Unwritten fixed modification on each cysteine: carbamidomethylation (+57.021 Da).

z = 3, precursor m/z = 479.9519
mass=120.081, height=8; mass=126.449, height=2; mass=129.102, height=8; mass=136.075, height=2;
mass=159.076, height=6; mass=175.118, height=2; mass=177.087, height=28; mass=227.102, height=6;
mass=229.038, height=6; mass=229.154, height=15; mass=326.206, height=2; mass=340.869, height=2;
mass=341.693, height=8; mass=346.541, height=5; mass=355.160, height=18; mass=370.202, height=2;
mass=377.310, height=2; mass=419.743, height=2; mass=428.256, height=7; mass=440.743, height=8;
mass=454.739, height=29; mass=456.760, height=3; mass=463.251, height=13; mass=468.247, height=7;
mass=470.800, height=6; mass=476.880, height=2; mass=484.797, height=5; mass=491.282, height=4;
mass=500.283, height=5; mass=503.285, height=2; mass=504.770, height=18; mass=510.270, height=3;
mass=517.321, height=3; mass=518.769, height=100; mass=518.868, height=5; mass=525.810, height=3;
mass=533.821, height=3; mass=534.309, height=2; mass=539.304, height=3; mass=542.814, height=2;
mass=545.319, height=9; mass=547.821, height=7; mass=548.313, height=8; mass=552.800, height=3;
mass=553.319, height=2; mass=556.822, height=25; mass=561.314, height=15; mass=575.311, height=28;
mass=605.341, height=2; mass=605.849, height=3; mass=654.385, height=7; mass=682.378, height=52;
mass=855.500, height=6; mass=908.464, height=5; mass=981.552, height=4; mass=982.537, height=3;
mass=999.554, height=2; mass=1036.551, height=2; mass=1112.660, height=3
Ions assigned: {"y2": 229.154, "y3": 326.206, "b7": 855.500, "b7²⁺": 428.256, "b8²⁺": 484.797, "b10²⁺": 556.822, "b11²⁺": 605.341, "b7-NH3²⁺": 419.743, "b10-H2O²⁺": 547.821, "b10-NH3²⁺": 548.313}
Peptide call: KLRETLNISGPPL [90%]
PTMs: none; Error: -0.9 ppm; Bonds covered: 4 of 12; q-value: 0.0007; Species: Homo sapiens; Precursor neutral mass: 1436.834 Da

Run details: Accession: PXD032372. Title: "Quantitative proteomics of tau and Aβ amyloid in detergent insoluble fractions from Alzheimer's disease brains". Origin (species): Homo sapiens. Experimental condition: material: frontal cortex; clinical group: Alzheimer's disease. For digestion, Lys-N was used. MS2 spectra: HCD, acquired on Orbitrap Eclipse.